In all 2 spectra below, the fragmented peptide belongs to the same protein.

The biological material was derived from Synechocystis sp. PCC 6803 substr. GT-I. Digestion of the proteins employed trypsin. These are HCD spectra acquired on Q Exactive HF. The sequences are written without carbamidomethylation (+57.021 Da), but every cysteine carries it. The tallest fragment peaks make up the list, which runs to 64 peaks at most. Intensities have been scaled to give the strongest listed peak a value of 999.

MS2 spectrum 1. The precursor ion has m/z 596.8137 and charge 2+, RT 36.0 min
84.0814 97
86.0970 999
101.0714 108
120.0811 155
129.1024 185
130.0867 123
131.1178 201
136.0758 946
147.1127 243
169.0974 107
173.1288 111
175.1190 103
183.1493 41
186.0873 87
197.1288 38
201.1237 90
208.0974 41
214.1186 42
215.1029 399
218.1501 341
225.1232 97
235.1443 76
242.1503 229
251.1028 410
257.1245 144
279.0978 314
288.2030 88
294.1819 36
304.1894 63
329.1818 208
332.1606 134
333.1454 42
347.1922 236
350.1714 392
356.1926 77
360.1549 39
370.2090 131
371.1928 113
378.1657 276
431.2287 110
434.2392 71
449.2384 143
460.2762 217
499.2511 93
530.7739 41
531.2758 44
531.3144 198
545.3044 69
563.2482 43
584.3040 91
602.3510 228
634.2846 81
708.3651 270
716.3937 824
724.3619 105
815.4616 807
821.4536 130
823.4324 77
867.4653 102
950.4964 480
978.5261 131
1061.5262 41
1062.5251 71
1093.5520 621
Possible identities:
  VN[+0.9840]YVNAAIEAK (confidence 0.99)
Fragment assignments: y1 = 147.1127 | y2 = 218.1501 | y3 = 347.1922 | y4 = 460.2762 | y5 = 531.3144 | y6 = 602.3510 | y7 = 716.3937 | y8 = 815.4616 | y9 = 978.5261 | y10 = 1093.5520 | b2 = 215.1029 | b3 = 378.1657 | y1-H2O = 129.1024 | y1-NH3 = 130.0867 | y2-NH3 = 201.1237 | y3-H2O = 329.1818 | b3-H2O = 360.1549 | a3 = 350.1714 | internal NA = 186.0873 | internal VN = 214.1186 | internal N[+0.9840]Y-CO = 251.1028 | internal NAA = 257.1245 | internal N[+0.9840]Y = 279.0978 | internal VNAA = 356.1926 | internal NAAI = 370.2090 | K-NH3 immonium = 84.0814 | L/I immonium = 86.0970 | Y immonium = 136.0758

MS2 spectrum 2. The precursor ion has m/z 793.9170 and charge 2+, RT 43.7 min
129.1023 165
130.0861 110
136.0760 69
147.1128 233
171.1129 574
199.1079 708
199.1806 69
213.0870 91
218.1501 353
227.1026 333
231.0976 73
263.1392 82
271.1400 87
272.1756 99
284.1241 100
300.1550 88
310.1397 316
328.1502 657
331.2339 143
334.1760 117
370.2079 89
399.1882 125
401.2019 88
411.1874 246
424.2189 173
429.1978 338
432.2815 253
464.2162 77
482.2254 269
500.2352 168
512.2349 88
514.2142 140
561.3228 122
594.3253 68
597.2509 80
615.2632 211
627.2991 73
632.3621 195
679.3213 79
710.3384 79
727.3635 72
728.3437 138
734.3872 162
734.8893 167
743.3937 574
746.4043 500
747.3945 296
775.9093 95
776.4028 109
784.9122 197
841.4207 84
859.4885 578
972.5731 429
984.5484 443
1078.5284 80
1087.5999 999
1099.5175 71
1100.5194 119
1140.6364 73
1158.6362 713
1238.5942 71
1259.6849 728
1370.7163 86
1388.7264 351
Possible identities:
  TPETAN[+0.9840]LINAETLAK (confidence 0.99)
Fragment assignments: y1 = 147.1128 | y2 = 218.1501 | y3 = 331.2339 | y4 = 432.2815 | y5 = 561.3228 | y6 = 632.3621 | y7 = 746.4043 | y8 = 859.4885 | y9 = 972.5731 | y10 = 1087.5999 | y11 = 1158.6362 | y12 = 1259.6849 | y13 = 1388.7264 | y14^2 = 743.3937 | b2 = 199.1079 | b3 = 328.1502 | b4 = 429.1978 | b5 = 500.2352 | b6 = 615.2632 | b7 = 728.3437 | y1-H2O = 129.1023 | y1-NH3 = 130.0861 | y11-H2O = 1140.6364 | y13-H2O = 1370.7163 | y14-H2O^2 = 734.3872 | b3-H2O = 310.1397 | b4-H2O = 411.1874 | b5-H2O = 482.2254 | b6-H2O = 597.2509 | b7-H2O = 710.3384 | b12-H2O = 1238.5942 | a2 = 171.1129 | a3 = 300.1550 | a4 = 401.2019 | prec-H2O^2 = 784.9122 | internal ET-H2O = 213.0870 | internal PE = 227.1026 | internal ET = 231.0976 | internal PETA = 399.1882 | internal PETAN[+0.9840] = 514.2142 | internal PETAN[+0.9840]L = 627.2991 | y14-H2O^2 isotope = 734.8893

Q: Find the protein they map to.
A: D-3-phosphoglycerate dehydrogenase (serA, P73821).

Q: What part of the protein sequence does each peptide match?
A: TPETANLINAETLAK (232-246), VNYVNAAIEAK (410-420).

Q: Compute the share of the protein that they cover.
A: The peptides include 26 of the 554 residues of the protein (5%).